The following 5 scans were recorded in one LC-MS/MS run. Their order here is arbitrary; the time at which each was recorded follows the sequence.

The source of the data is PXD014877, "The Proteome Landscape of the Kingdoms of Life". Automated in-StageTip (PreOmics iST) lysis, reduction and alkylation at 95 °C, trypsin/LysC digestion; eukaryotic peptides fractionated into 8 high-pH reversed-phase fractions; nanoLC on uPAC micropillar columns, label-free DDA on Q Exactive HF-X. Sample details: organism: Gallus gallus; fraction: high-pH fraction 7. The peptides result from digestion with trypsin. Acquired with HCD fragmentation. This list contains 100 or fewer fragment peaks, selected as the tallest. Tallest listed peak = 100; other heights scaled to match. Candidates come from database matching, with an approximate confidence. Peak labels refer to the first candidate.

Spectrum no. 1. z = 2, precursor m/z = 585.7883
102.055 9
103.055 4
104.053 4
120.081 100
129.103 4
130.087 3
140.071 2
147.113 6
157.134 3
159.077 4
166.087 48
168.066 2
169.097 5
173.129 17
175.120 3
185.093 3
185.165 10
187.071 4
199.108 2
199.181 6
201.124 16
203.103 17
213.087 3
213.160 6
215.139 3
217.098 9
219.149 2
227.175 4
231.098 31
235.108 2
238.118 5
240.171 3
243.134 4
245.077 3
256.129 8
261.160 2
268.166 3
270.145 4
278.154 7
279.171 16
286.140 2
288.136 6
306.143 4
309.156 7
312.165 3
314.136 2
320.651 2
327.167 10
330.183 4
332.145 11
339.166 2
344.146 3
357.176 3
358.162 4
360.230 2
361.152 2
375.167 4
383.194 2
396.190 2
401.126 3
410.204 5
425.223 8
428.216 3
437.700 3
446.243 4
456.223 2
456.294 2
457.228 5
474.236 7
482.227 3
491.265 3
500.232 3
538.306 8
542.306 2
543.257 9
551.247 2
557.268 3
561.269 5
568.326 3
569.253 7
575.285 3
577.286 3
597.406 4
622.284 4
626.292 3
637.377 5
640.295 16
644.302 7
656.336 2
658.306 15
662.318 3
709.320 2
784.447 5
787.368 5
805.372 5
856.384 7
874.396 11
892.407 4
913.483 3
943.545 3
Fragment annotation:
- imm(E), 102.055
- imm(F), 120.081
- internal AS, 159.077
- y1, 166.087
- internal PA, 169.097
- internal SL-CO, 173.129
- internal TP, 199.108
- internal SL, 201.124
- a2, 203.103
- b2-H2O, 213.087
- internal FS-H2O, 217.098
- b2, 231.098
- internal FS, 235.108
- internal PAS-H2O, 238.118
- internal PAS, 256.129
- y2-H2O, 261.160
- internal TPA, 270.145
- y2, 279.171
- internal SAF-H2O, 288.136
- internal SAF, 306.143
- b3-H2O, 314.136
- internal PASA, 327.167
- b3, 332.145
- internal TPAS, 357.176
- internal PASAF, 474.236
- b5-H2O, 482.227
- b5, 500.232
- internal PASAFS, 561.269
- b6-H2O, 569.253
- b7-H2O, 640.295
- b7, 658.306
- b8-H2O, 787.368
- b8, 805.372
- b9-H2O, 874.396
- b9, 892.407
Shortlist:
  TETPASAFSLF (99%)
RT: 174.3 min

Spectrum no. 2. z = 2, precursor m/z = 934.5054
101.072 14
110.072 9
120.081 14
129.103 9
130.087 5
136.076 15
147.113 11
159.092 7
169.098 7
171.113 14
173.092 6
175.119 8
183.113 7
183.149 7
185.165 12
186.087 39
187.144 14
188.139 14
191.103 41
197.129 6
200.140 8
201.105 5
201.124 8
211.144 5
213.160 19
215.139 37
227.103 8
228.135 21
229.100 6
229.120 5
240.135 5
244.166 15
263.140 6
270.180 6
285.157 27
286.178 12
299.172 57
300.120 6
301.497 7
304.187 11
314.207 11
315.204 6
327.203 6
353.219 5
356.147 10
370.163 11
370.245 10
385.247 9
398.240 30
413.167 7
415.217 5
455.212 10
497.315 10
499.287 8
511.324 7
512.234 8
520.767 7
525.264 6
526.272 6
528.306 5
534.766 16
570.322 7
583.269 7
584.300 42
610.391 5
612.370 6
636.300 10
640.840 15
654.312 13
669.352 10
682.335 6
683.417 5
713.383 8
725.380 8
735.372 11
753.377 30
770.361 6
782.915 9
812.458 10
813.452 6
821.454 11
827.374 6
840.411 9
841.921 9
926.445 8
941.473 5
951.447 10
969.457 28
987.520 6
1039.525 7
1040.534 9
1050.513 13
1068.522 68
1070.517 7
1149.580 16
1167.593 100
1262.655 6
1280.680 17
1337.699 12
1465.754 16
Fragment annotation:
- a2, 101.072
- internal GL, 171.113
- y2-H2O, 173.092
- internal VL-CO, 185.165
- internal GQ, 186.087
- internal LT-CO, 187.144
- y2, 191.103
- internal LT-H2O, 197.129
- internal QV-CO, 200.140
- internal EV-CO, 201.124
- internal VL, 213.160
- internal LT, 215.139
- internal PE, 227.103
- internal QV, 228.135
- internal EV, 229.120
- internal VLG, 270.180
- internal GQV, 285.157
- y3-H2O, 286.178
- b4, 299.172
- y3, 304.187
- internal VLT, 314.207
- internal PEE, 356.147
- y4-H2O, 385.247
- internal VLGQ, 398.240
- internal GPEE, 413.167
- internal VSEV, 415.217
- internal PEEV, 455.212
- b6, 525.264
- y6-H2O, 570.322
- b7-H2O, 636.300
- b7, 654.312
- y7-H2O, 683.417
- a8, 725.380
- b8-H2O, 735.372
- b8, 753.377
- b9, 840.411
- b10-H2O, 951.447
- b10, 969.457
- a11, 1040.534
- b11-H2O, 1050.513
- b11, 1068.522
- b12-H2O, 1149.580
- b12, 1167.593
- b13-H2O, 1262.655
- b13, 1280.680
- b14, 1337.699
- b15, 1465.754
Shortlist:
  AGLGPEEVSEVVLGQVLTA (99%)
RT: 175.4 min

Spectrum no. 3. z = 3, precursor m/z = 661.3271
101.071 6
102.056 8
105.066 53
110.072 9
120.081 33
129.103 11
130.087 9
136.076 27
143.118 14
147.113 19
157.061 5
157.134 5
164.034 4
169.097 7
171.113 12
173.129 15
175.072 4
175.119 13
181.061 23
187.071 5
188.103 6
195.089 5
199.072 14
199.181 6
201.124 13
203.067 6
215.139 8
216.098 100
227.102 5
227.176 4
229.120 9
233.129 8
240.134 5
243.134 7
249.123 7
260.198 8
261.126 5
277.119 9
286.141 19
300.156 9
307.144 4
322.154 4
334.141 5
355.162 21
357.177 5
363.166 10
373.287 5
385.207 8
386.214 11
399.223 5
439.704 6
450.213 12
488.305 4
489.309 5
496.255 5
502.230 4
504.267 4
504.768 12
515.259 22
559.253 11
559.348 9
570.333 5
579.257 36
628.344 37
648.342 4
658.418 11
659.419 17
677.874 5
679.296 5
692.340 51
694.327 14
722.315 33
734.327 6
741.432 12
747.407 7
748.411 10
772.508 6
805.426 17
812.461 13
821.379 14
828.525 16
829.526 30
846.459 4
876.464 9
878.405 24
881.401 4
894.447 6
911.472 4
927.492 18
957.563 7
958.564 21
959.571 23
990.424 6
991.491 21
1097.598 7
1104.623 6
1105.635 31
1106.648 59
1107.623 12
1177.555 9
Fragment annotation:
- imm(Q), 101.071
- imm(E), 102.056
- imm(F), 120.081
- imm(Y), 136.076
- b2, 169.097
- y1, 175.119
- b3, 240.134
- internal GID, 286.141
- internal IDA, 300.156
- y2, 322.154
- internal ADF, 334.141
- b4, 355.162
- internal GIDA, 357.177
- internal VGID, 385.207
- y3-CH4SO, 386.214
- y3, 450.213
- b5, 502.230
- y4-CH4SO, 515.259
- b6, 559.253
- y4, 579.257
- y5-CH4SO, 628.344
- y5, 692.340
- b7, 722.315
- y6, 805.426
- y7-CH4SO, 812.461
- b8, 821.379
- y7, 876.464
- b9, 878.405
- y8-CH4SO, 927.492
- b10, 991.491
- y10-CH4SO, 1097.598
- b12, 1177.555
Shortlist:
  PAADFGYVGIDAILEQM(ox)R (99%)
RT: 173.8 min

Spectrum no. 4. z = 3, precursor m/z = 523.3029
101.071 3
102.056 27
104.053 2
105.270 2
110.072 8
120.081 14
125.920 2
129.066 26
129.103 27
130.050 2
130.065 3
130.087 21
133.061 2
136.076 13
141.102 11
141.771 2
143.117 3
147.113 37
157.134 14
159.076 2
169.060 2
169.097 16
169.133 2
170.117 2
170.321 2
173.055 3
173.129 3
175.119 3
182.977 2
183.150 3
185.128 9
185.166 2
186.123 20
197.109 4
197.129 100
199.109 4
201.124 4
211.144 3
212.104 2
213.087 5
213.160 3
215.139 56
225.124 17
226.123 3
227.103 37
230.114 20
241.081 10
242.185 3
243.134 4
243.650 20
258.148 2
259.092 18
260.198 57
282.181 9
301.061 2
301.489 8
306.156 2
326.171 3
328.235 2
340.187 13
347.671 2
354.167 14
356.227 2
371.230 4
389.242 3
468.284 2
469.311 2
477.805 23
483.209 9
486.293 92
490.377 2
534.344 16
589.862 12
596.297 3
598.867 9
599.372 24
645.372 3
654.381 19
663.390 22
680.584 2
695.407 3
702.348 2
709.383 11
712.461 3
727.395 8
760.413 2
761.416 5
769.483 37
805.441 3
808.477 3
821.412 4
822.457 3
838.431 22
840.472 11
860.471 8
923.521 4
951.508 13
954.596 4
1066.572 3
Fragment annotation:
- a1, 102.056
- y1-H2O, 129.103
- y1-NH3, 130.087
- y1, 147.113
- internal LP-CO, 183.150
- internal PE-CO, 199.109
- internal LP, 211.144
- a2, 215.139
- b2-H2O, 225.124
- internal PE, 227.103
- internal EE-H2O, 241.081
- y2-H2O, 242.185
- b2, 243.134
- y4++, 243.650
- internal EE, 259.092
- y2, 260.198
- internal LPE, 340.187
- b3-H2O, 354.167
- internal LK(cam)G, 356.227
- y3-H2O, 371.230
- y3, 389.242
- y4-H2O, 468.284
- internal LK(cam)GL, 469.311
- y8++, 477.805
- b4-H2O, 483.209
- y4, 486.293
- y9++, 534.344
- y10-H2O++, 589.862
- b5-H2O, 596.297
- y10++, 598.867
- y5, 599.372
- y11-H2O++, 654.381
- y11++, 663.390
- y6, 712.461
- y7, 769.483
- b7-H2O, 838.431
- b8-H2O, 951.508
- y8, 954.596
Shortlist:
  EIEELK(cam)GLLPEIK (90%)
RT: 154.6 min

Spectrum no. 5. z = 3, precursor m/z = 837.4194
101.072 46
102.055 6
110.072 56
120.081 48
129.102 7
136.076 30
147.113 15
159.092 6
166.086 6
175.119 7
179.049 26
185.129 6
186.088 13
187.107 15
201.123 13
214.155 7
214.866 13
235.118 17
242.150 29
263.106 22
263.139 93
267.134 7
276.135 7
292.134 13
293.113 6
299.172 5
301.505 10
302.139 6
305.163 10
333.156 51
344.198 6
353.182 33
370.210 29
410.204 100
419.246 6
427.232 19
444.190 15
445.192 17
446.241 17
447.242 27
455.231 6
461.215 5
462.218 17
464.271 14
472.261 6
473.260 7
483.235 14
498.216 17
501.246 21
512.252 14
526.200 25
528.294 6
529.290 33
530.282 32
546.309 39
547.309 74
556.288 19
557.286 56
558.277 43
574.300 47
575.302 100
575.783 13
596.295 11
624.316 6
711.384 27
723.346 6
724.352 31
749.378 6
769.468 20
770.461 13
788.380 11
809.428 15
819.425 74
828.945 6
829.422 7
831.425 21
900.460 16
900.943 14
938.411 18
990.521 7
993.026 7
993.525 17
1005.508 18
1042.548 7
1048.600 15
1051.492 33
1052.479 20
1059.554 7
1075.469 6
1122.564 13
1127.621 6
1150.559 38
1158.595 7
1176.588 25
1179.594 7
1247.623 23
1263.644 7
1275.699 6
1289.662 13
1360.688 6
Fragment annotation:
- imm(E), 102.055
- imm(H), 110.072
- imm(F), 120.081
- y1, 166.086
- internal IAG, 242.150
- y2, 267.134
- y4-H2O, 483.235
- a4, 498.216
- y4, 501.246
- b4, 526.200
- b10++, 575.783
- y12++, 624.316
- y6, 711.384
- p-H2O+++, 831.425
- b8, 938.411
- y9, 990.521
- y19++, 993.026
- b19++, 1005.508
- b9, 1051.492
- b21++, 1122.564
- b10, 1150.559
- y11, 1176.588
- y12, 1247.623
- b11, 1263.644
- y13, 1360.688
Shortlist:
  VC(cam)EHPLSDIVIAGEAAHPLPHTF (99%)
RT: 156.6 min